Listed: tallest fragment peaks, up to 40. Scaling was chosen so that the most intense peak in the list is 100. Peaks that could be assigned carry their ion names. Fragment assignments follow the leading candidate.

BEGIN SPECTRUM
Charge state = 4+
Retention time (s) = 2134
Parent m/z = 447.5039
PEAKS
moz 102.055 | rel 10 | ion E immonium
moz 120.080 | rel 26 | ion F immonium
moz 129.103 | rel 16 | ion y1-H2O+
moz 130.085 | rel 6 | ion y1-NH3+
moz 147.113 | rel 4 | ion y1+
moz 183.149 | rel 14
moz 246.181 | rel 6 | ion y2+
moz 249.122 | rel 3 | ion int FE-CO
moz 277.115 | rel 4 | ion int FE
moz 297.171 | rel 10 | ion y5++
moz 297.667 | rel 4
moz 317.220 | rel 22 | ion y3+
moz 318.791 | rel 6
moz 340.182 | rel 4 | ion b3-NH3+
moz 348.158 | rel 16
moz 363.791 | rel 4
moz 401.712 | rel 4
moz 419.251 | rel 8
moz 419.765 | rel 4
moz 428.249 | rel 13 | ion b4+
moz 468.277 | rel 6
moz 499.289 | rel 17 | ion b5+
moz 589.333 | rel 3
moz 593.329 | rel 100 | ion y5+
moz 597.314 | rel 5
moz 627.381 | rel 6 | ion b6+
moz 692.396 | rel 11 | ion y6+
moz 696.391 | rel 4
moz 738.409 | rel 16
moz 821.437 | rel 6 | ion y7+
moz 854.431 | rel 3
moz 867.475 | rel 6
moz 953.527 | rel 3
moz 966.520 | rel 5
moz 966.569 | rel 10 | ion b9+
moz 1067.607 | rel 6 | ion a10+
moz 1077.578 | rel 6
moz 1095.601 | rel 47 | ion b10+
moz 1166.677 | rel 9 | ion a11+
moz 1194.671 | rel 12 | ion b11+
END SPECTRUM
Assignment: KIDAAKPIEEVFEAVK, 99%
PTMs: none
Share of listed intensity explained: 75%
Bond coverage: 9 of 15
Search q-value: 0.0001

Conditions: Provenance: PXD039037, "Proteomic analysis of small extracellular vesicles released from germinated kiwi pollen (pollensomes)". The sample material stems from Actinidia chinensis. Recorded for this sample: material: extracellular vesicles from pollen; treatment: germinated pollen; medium: germination medium (10% sucrose, boric acid, calcium nitrate). The protease used was trypsin. Instrument: TripleTOF 6600.